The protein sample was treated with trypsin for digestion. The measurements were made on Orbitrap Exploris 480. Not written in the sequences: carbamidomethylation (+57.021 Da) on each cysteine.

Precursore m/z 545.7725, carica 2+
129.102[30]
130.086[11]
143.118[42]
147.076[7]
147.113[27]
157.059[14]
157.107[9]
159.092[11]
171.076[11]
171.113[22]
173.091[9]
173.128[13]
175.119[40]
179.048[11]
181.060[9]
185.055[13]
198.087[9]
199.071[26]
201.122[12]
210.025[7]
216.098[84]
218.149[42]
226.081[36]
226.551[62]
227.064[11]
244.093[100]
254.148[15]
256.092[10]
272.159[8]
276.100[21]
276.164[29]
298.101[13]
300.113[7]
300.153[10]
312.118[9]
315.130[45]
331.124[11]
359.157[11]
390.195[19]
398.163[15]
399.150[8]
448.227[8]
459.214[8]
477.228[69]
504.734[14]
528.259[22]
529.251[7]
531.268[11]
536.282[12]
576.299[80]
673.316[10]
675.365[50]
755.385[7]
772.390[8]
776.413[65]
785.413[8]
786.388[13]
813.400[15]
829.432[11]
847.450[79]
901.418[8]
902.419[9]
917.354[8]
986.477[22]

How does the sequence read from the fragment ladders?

The uncharged mass of the precursor at m/z 545.7725 (2+) is 1089.530 Da.

y series, C-terminal end first, starting from the mass of water plus a proton (19.018):
y1 147.113: +128.095 = K
y2 218.149: +71.036 = A
y4 390.195: +172.046 = a gap, perhaps D + G
y5 477.228: +87.033 = S
y6 576.299: +99.071 = V
y7 675.365: +99.066 = V
y8 776.413: +101.048 = T
y9 847.450: +71.037 = A
Delta mass, final y ion to intact peptide (MH+): 243.09 = a gap, perhaps D + Q, or E + N, or G + W

The b-ion series, read from the N-terminus, with a start of 1.007 (one proton):
b2 244.093: +243.086 = a gap, perhaps D + Q, or E + N, or G + W
b3 315.130: +71.037 = A

Together the steps give <243.086>ATVVS<172.046>AK, with each open stretch written as its mass.

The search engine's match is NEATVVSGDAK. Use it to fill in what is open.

243.086 = NE (calculated 243.086)
172.046 = GD (calculated 172.048)
Peptide mass: 1089.530 Da (calculated).

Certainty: 99%
What each peak is: y(1)-H2O+ 129.102, y(1)-NH3+ 130.086, y(1)+ 147.113, internal AT 173.091, y(2)-NH3+ 201.122, a(2)+ 216.098, y(2)+ 218.149, b(2)-H2O+ 226.081, b(2)-NH3+ 227.064, b(2)+ 244.093, internal ATV-H2O 254.148, internal ATV 272.159, b(3)-NH3+ 298.101, b(3)+ 315.130, internal SGDA 331.124, internal VSGD 359.157, y(4)+ 390.195, b(4)-H2O+ 398.163, b(4)-NH3+ 399.150, y(5)-H2O+ 459.214, y(5)+ 477.228, y(6)+ 576.299, y(7)+ 675.365, y(8)+ 776.413, y(9)-H2O+ 829.432, y(9)+ 847.450